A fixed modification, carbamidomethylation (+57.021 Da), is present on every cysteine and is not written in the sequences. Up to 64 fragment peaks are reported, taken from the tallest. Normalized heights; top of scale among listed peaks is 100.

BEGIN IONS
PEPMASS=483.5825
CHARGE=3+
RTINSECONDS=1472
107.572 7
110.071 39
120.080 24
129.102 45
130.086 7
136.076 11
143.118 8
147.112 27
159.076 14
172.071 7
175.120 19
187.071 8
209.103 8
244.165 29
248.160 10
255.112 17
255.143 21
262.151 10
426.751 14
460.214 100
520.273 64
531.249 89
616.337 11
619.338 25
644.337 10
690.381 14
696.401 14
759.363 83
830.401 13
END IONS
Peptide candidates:
* RSTDALDAVGNTTK | confident, 99%
Modifications: none | Molecular formula: C58H101N19O24 | Monoisotopic mass: 1447.7267 Da | Precursor error: -0.7 ppm | Matched intensity: 71% | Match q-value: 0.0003
Peak labels: 129.102 -> y1-H2O | 130.086 -> y1-NH3 | 147.112 -> y1 | 159.076 -> DA-CO internal | 172.071 -> GN internal | 187.071 -> DA internal | 248.160 -> y2 | 460.214 -> b4 | 520.273 -> y5 | 531.249 -> b5 | 616.337 -> a6 | 619.338 -> y6 | 644.337 -> b6 | 690.381 -> y7 | 759.363 -> b7 | 830.401 -> b8

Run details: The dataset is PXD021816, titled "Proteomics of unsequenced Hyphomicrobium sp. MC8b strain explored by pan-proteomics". Source organism: Hyphomicrobium sp. MC8b. Recorded for this sample: strain: MC8b; material: cells; medium: mineral minimal medium; time: exponential phase; genome: PRJEB40967. The proteins underwent trypsin digestion. Spectrometer: Q Exactive HF.